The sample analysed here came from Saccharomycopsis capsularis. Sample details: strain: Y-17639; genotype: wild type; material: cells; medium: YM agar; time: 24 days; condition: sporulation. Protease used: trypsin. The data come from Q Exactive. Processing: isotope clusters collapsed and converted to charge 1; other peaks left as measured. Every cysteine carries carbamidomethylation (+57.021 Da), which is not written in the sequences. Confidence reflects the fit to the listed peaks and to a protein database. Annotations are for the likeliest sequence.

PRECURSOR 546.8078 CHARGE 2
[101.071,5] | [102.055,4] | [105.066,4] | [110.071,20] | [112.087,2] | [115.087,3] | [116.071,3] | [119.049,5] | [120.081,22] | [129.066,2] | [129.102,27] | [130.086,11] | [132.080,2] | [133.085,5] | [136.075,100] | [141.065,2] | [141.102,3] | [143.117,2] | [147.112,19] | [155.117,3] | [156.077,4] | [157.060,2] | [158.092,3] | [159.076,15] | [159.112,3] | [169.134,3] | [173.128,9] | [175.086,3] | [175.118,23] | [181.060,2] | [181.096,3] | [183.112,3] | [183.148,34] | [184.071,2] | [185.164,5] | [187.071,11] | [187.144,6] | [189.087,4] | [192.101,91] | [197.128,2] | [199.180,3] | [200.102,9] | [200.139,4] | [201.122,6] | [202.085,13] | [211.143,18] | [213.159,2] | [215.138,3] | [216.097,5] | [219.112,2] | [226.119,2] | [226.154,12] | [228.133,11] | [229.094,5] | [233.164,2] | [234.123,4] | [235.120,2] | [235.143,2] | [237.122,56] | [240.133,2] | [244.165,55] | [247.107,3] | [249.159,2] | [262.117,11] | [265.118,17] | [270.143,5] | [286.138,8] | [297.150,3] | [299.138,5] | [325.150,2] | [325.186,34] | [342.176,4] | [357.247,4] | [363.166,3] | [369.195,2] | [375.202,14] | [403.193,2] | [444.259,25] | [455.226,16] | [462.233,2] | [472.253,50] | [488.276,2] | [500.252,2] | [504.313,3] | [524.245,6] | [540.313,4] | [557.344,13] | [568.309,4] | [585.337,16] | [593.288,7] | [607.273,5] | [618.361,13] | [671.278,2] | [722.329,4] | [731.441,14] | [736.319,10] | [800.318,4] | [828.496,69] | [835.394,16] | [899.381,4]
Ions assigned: y_1 +K 147.11 | y_2 +P 244.17 | y_3 +I 357.25 | y_4 +F 504.31 | y_5 +N 618.36 | y_6 +I 731.44 | y_7 +P 828.50 | b_2 +YT 265.12 | y_1-H2O 129.10 | y_1-NH3 130.09 | y_2-H2O 226.15 | b_2-H2O 247.11 | a_2 237.12 | int PIN 325.19 | int INF 375.20 | int PINF 472.25 | int PINFI 585.34 | imm. F 120.08 | imm. Y 136.08
Putative peptide: YTPINFIPK 99%
Monoisotopic mass: 1091.6015 Da | Explained intensity: 49% | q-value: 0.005 | Measured neutral mass: 1091.601 Da